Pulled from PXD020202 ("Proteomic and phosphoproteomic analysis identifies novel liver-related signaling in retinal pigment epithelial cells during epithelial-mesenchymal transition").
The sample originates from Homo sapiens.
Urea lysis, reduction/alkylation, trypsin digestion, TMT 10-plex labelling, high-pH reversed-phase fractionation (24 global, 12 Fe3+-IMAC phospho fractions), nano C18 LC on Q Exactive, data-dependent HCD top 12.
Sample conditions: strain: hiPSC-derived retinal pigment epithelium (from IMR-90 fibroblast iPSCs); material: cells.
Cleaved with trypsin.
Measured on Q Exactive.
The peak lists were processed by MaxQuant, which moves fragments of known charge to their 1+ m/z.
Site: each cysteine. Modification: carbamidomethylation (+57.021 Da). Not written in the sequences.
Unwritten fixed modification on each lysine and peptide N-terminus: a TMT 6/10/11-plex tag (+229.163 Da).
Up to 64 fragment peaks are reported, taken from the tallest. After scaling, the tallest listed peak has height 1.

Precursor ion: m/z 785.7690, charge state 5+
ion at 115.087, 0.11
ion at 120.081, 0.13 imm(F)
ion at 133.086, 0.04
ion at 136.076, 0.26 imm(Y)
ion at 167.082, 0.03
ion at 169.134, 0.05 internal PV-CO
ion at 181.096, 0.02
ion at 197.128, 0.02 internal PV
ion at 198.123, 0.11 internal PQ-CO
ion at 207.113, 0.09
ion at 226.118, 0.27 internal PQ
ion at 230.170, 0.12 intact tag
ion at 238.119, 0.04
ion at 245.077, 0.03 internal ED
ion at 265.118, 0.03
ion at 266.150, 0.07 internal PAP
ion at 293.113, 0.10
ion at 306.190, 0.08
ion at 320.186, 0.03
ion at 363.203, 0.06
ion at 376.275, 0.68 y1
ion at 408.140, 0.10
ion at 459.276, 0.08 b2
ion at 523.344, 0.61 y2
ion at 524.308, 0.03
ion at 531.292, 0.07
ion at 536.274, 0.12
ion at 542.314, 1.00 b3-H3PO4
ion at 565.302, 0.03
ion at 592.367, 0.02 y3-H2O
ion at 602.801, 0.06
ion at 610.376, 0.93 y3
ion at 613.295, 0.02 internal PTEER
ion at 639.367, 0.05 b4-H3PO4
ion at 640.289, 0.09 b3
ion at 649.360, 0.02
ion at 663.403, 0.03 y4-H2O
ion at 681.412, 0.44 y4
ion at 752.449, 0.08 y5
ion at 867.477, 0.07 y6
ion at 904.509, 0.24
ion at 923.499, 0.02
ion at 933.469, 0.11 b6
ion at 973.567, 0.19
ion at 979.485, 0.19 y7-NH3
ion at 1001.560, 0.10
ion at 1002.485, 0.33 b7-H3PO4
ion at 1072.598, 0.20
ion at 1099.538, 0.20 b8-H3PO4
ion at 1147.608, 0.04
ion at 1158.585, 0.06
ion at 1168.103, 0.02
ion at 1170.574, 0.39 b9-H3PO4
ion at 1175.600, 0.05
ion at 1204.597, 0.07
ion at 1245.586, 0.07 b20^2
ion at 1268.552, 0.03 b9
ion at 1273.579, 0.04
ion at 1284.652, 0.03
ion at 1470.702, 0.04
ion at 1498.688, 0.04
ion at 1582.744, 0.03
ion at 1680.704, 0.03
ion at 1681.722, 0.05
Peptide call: TQT(+79.97)PPVS(+79.97)PAPQPTEERLPSSPVY(+79.97)EDAASFK [0.45] or TQT(+79.97)PPVS(+79.97)PAPQPTEERLPSS(+79.97)PVYEDAASFK [0.30] or TQT(+79.97)PPVS(+79.97)PAPQPTEERLPS(+79.97)SPVYEDAASFK [0.05]
The peaks do not settle the modification site.
Protein match: Src substrate cortactin (CTTN, Q14247); Residues: 399-428